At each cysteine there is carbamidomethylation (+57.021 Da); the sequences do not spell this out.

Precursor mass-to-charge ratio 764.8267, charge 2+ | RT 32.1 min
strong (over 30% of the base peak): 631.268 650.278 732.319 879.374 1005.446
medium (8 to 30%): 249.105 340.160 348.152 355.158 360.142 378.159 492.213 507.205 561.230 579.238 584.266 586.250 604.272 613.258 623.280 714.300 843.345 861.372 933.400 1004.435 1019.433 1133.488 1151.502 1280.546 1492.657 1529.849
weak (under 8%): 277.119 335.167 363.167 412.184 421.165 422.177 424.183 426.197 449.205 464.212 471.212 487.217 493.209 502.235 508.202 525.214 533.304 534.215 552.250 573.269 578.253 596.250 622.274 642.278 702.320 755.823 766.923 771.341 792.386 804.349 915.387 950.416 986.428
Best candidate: AAGYESAPDAAFETE (likely) / AAGYESAPGEAFETE (long shot)
Annotated peaks (top candidate):
y2: 249.105
y4: 525.214
y5: 596.250
y8: 879.374
y9: 950.416
b4: 363.167
b5: 492.213
b6: 579.238
b7: 650.278
b10: 933.400
b11: 1004.435
b12: 1151.502
b13: 1280.546
y3-H2O: 360.142
y4-H2O: 507.205
y5-H2O: 578.253
y8-H2O: 861.372
y10-H2O: 1019.433
b6-H2O: 561.230
b10-H2O: 915.387
b11-H2O: 986.428
b12-H2O: 1133.488
a5: 464.212
precursor-H2O(2+): 755.823
FE internal: 277.119
AFET internal: 449.205
PDAAFE internal: 631.268

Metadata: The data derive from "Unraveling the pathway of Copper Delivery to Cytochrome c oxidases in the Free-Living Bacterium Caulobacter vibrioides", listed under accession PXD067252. The sample was taken from Caulobacter vibrioides NA1000. Sample details: strain: NA1000; material: whole cells. Enzymatic digestion was performed using trypsin. Recorded on timsTOF Pro.